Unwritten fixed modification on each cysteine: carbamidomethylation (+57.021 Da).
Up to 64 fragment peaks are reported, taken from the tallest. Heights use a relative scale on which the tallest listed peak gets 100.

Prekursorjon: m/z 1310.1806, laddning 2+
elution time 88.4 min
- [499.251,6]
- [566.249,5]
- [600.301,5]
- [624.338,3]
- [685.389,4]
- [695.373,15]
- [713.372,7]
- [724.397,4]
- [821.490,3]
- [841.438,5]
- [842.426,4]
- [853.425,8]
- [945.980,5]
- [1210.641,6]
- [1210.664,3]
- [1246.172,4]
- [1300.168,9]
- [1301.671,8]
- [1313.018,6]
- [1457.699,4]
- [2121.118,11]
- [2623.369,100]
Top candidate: AENIATIQPLITWVDTEHNAVQR (fairly high)
Molecular formula: C115H183N33O37; Mass error: +0.5 ppm; Explained intensity: 32%; From protein: Baseplate (A0A6M4B767); Location: 46-68; Precursor neutral mass: 2618.347 Da
Peak assignments: 499.251 = b5, 600.301 = b6, 685.389 = a7, 695.373 = b7-H2O, 713.372 = b7, 724.397 = y6, 841.438 = b8, 853.425 = y7, 1301.671 = parent-NH3^2, 2121.118 = y18

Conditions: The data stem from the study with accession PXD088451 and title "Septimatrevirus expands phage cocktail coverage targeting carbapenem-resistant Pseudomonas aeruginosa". Proteolytic enzyme: trypsin. Analysis was carried out on timsTOF HT.